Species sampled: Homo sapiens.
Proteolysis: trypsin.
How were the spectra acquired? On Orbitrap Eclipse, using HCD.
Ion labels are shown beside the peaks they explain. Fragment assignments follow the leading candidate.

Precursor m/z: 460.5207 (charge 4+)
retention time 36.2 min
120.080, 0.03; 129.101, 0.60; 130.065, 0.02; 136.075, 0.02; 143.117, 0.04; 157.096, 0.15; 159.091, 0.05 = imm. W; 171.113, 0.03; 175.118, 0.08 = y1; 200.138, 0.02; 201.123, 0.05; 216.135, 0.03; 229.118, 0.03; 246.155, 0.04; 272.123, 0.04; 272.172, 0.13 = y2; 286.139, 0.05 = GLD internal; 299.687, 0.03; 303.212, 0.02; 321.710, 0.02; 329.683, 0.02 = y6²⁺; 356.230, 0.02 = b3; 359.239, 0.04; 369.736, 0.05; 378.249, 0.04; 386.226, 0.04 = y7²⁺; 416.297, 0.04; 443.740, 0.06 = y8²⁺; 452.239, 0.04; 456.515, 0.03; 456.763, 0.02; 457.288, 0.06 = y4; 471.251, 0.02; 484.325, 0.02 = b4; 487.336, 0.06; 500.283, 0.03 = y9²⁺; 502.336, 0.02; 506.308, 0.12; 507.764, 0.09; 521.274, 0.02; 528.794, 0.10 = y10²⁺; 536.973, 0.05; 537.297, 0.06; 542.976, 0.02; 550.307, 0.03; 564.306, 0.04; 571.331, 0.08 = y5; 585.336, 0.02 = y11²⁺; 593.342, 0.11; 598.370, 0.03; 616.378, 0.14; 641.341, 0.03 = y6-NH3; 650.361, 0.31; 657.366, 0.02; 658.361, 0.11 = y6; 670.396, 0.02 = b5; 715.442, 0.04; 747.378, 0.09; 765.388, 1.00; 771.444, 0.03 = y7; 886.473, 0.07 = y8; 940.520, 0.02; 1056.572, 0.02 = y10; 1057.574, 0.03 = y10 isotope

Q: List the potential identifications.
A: KNLKWIGLDLSNGKPR
How sure: 99%